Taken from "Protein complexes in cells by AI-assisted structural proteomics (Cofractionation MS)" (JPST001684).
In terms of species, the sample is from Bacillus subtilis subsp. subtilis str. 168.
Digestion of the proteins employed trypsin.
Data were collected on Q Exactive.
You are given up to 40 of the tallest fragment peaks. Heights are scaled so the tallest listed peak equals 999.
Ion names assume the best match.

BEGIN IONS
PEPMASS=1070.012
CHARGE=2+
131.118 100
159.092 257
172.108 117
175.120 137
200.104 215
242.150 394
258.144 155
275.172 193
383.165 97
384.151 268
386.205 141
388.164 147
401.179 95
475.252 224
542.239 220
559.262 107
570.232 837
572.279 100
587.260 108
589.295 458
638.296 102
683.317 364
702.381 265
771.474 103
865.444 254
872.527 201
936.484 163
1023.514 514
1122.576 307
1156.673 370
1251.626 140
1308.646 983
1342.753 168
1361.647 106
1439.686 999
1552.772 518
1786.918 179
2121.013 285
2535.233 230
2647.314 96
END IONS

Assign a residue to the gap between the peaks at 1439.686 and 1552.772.
Delta = 113.086; match: leucine or isoleucine (L/I) (residue mass 113.084).

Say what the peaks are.
275.17 y2
475.25 y4
589.30 y5
702.38 y6
865.44 y7
936.48 y8
1023.51 y9
1122.58 y10
1251.63 y11
1308.65 y12
1439.69 y13
1552.77 y14
200.10 b2
401.18 b4
587.26 b5
258.14 y2-NH3
386.21 y3-H2O
383.17 b4-H2O
384.15 b4-NH3
570.23 b5-NH3
683.32 b6-NH3
172.11 a2
559.26 a5
388.16 int. SNW
159.09 imm W

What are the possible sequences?
QASNWLMGEVSAYLNAEQK (firm)

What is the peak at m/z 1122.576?
What appears at m/z 1122.576 is y10, namely the last 10 residues (VSAYLNAEQK), charge 1+.

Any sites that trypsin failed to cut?
Missed cleavages: none.

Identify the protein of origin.
Aspartyl/glutamyl-tRNA(Asn/Gln) amidotransferase subunit B (gatB, O30509), residues 340 to 358.

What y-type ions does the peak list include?
y2, y4, y5, y6, y7, y8, y9, y10, y11, y12, y13 and y14.